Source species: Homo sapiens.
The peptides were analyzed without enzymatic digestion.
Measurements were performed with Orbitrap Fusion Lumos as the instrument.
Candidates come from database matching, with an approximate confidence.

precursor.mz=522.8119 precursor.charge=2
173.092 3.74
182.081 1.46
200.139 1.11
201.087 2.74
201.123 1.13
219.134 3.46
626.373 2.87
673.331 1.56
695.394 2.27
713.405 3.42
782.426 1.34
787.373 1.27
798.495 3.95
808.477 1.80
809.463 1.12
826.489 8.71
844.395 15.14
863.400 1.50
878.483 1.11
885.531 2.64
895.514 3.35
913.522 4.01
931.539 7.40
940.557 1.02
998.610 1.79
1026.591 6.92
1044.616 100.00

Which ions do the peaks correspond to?
200.139 = a(2)+, 201.123 = y(2)-H2O+, 219.134 = y(2)+, 626.373 = b(5)+, 695.394 = b(6)-H2O+, 713.405 = b(6)+, 798.495 = a(7)+, 808.477 = b(7)-H2O+, 809.463 = b(7)-NH3+, 826.489 = b(7)+, 885.531 = a(8)+, 895.514 = b(8)-H2O+, 913.522 = b(8)+, 1044.616 = prec+

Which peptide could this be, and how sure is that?
1. NLRNKSLSL - near certain, 99%
Probably co-isolated: AEGNSRFTY/2 at m/z 522.74, with 182.081 = y(1)+, 201.087 = b(2)+, 673.331 = y(5)+, 787.373 = y(6)+, 844.395 = y(7)+, 863.400 = b(8)+